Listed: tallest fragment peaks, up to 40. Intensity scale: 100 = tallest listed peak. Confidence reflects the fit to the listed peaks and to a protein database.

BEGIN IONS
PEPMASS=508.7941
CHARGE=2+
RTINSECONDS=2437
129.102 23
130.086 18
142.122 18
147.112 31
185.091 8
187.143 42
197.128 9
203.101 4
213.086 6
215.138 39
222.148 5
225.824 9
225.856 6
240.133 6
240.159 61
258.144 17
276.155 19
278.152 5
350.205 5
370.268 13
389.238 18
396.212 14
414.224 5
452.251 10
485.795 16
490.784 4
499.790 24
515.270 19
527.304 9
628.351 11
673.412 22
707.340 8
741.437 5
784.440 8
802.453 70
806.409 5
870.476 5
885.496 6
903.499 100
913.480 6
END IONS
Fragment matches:
- 147.112: y1
- 276.155: y2
- 389.238: y3
- 802.453: y6
- 903.499: y7
- 452.251: y7++
- 215.138: b2
- 515.270: b4
- 628.351: b5
- 741.437: b6
- 870.476: b7
- 129.102: y1-H2O
- 130.086: y1-NH3
- 258.144: y2-H2O
- 784.440: y6-H2O
- 885.496: y7-H2O
- 197.128: b2-H2O
- 187.143: a2
- 499.790: parent-H2O++
- 527.304: int(HYII)
Call: ITHYIIEK
Match confidence: 0.90
Lower-ranked matches: -
Molecular formula: C48H77N11O13; Error: +3.4 ppm; Protein match: Titin (TTN, Q8WZ42); Species: Homo sapiens; Residues the ladder does not order: H3-Y4

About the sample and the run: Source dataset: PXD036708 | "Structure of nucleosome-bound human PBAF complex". The sample comes from Homo sapiens. The protease used was trypsin. Spectra were acquired by HCD fragmentation; the instrument was Q Exactive.